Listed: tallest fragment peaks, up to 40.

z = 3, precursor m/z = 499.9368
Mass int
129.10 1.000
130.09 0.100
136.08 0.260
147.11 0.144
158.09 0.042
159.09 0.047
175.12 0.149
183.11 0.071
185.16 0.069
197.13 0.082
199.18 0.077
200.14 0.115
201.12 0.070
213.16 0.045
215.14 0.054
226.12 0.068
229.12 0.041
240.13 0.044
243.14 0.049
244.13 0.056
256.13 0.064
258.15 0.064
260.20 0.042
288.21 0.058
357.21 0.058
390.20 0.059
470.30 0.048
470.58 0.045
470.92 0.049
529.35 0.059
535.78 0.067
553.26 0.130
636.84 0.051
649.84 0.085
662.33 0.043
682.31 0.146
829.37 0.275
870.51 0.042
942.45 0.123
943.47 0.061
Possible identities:
1) AKLDKLFEYNEK (secure, 99%)
Modified residues: none
Elemental formula: C69H108N16O21
Monoisotopic mass: 1496.7875 Da
Explained intensity: 66%
Bond coverage: 8 of 11
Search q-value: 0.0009
Residues whose order the peaks leave open: A1-K2, L3-D4, N10-E11
Ions assigned:
129.10 → y1-H2O
130.09 → y1-NH3
136.08 → imm(Y)
147.11 → y1
183.11 → b2-NH3
200.14 → b2
258.15 → y2-H2O
357.21 → internal KLD
390.20 → y3
470.30 → internal LDKL
535.78 → y8++
553.26 → y4
649.84 → y10++
682.31 → y5
829.37 → y6
942.45 → y7

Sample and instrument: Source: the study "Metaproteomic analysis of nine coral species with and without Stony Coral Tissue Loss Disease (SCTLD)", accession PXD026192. Sample details: organism: Pseudodiploria strigosa; material: coral nubbin (tissue with skeleton). Proteins were subjected to digestion with trypsin. Spectra were acquired on Orbitrap Fusion Lumos.